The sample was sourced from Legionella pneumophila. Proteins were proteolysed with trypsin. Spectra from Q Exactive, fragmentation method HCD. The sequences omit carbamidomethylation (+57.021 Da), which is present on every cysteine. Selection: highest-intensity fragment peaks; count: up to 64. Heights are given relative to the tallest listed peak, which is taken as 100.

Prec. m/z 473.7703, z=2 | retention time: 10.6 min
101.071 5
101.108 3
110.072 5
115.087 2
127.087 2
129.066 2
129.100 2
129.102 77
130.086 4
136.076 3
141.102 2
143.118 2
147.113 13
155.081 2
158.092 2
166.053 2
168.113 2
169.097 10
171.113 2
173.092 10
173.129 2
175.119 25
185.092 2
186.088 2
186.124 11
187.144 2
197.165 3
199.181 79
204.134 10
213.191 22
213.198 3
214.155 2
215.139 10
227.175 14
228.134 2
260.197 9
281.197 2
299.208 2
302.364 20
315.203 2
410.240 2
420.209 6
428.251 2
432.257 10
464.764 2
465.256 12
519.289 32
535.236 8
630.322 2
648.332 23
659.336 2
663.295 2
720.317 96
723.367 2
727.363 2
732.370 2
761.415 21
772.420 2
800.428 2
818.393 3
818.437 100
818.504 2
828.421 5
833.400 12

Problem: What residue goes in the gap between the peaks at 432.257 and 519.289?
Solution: Gap 87.032: serine (S), residue mass 87.032.

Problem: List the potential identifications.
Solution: {"KGLESGSIR": 0.99}

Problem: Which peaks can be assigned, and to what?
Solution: 818.44 -> y8 | 519.29 -> y5 | 175.12 -> y1 | 648.33 -> y6 | 761.42 -> y7 | 465.26 -> parent-NH3^2 | 186.12 -> b2 | 169.10 -> b2-NH3 | 432.26 -> y4 | 101.11 -> a1 | 299.21 -> b3 | 772.42 -> b8 | 428.25 -> b4 | 158.09 -> y1-NH3 | 168.11 -> b2-H2O | 464.76 -> parent-H2O^2 | 800.43 -> y8-H2O | 410.24 -> b4-H2O | 630.32 -> y6-H2O | 659.34 -> b7 | 281.20 -> b3-H2O

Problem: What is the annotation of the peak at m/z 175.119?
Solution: The identity of the m/z 175.119 peak is y1: the last residue (R), charge 1+.

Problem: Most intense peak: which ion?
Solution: Peak at m/z 818.437, assigned y8: the last 8 residues (GLESGSIR), charge 1+.